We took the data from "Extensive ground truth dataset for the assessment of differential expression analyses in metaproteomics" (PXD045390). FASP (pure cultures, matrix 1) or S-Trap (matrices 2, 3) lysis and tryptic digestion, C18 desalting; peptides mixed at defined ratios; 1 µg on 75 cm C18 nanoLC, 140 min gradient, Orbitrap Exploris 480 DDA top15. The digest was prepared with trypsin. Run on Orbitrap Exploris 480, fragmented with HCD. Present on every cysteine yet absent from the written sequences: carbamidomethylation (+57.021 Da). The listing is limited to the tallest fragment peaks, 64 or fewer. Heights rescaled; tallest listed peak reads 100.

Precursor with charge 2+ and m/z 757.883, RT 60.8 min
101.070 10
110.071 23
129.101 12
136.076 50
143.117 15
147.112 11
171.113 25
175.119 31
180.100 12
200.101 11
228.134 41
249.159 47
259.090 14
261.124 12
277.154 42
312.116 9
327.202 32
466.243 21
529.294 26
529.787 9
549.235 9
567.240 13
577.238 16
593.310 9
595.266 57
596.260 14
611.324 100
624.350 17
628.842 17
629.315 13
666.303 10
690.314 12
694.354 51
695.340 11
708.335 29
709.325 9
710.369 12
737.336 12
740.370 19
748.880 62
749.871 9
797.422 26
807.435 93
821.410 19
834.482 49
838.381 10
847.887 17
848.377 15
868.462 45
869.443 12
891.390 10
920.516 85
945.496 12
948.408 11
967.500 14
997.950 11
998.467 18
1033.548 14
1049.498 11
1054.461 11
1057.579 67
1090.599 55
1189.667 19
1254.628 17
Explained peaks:
y1	175.119
y3	466.243
y5	694.354
y6	807.435
y7	920.516
y8	1057.579
y8++	529.294
y10++	628.842
b2	259.090
b6	708.335
b7	821.410
b3-H2O	312.116
b5-H2O	577.238
b6-H2O	690.314
parent-H2O++	748.880
immonium Q	101.070
immonium H	110.071
immonium Y	136.076
Assignment: EEAQHLLVEYQR
ID confidence: high, 99%
PTMs: none | Calculated monoisotopic mass: 1513.7525 Da | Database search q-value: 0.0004 | Source protein: ATP synthase subunit b 1 (atpF1, Q1MKS9) | Location: 53-64 | Organism: Rhizobium johnstonii | Neutral mass: 1513.751 Da
Probable co-eluting peptide: LNVVGAQPLPHGSVK, charge 2, m/z 758.43; its peaks: y1 147.112, b2 228.134, b3 327.202, y6 624.350, y8 834.482, y11 1090.599, y12 1189.667